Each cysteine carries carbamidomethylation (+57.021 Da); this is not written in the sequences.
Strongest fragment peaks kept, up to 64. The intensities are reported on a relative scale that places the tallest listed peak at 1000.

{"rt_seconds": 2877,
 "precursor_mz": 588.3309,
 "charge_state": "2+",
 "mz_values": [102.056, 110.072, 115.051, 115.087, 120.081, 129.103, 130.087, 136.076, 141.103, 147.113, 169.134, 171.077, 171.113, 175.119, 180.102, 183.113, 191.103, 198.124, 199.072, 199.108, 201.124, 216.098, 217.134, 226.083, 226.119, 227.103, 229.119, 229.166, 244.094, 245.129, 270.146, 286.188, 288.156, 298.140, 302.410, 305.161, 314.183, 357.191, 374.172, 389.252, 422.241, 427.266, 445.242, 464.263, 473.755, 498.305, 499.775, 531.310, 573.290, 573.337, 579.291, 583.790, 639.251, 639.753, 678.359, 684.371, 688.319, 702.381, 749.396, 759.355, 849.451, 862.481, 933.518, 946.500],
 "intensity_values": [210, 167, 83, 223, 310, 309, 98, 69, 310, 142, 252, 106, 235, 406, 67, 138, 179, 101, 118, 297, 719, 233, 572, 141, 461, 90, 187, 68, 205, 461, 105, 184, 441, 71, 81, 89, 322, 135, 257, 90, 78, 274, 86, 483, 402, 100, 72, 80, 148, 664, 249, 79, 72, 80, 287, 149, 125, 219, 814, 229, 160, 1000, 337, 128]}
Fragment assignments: immonium F (120.081) | y1 (175.119) | a2 (286.188) | y2-NH3 (305.161) | b2 (314.183) | b3 (427.266) | y4 (464.263) | b4 (498.305) | y5 (579.291) | y6 (678.359) | y7 (749.396) | y8 (862.481) | y9 (933.518)
Proposed peptides:
1) K[GG]ALAVDAAFR	99%
Calculated mass: 1174.6459 Da
Error: +1.2 ppm
Explained intensity: 32%
Bond coverage: 7 of 9
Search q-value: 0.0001
Protein match: SAC3 domain-containing protein 1 (SAC3D1, A6NKF1)
Residues: 261-270
Protein's organism: Homo sapiens
Observed mass: 1174.647 Da

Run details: The sample derives from Homo sapiens. enzyme=trypsin. Spectra were recorded on Q Exactive using HCD fragmentation.